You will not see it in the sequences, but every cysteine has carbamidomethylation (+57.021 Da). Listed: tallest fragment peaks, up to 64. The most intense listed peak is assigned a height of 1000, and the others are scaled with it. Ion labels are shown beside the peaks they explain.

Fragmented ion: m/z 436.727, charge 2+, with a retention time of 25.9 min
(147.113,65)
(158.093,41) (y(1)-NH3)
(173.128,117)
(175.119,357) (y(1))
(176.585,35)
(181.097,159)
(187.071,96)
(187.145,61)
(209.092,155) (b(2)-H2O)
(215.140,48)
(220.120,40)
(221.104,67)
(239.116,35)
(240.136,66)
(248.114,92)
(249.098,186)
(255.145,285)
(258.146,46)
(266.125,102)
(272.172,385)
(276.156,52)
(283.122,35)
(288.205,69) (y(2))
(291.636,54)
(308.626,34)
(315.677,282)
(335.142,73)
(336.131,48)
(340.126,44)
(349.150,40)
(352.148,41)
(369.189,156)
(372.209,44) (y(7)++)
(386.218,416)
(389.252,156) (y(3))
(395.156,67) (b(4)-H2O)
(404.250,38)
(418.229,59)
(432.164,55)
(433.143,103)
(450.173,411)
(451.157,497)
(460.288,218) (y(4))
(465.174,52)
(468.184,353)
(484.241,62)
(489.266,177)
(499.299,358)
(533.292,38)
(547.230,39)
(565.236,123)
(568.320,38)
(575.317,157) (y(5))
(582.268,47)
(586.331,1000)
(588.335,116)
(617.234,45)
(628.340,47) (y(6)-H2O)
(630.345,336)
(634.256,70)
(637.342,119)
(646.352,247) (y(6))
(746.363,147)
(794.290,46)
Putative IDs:
#1 EPADATIR: 0.99
Formula: C36H61N11O14
Theoretical neutral mass: 871.4399 Da
Bonds covered: 7 of 7
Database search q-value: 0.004
Observed mass: 871.439 Da
Stretches of unproven order: none
Likely interfering peptide: QHSDPCSLNPR, charge 3, m/z 437.53; its peaks: b(2) 266.125, y(2) 272.172, y(3) 386.218, b(4) 468.184, y(4) 499.299, b(5) 565.236, y(5) 586.331, y(6) 746.363

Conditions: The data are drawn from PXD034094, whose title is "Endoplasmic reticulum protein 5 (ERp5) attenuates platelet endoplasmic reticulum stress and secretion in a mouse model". Material from Mus musculus was analysed. The sample: genotype: wild type; material: platelet releasate; treatment: thrombin 0.5 U/ml; time: 5 min; sex: male. Proteins were cut into peptides with trypsin. Spectra were acquired by HCD fragmentation; the instrument was Q Exactive HF.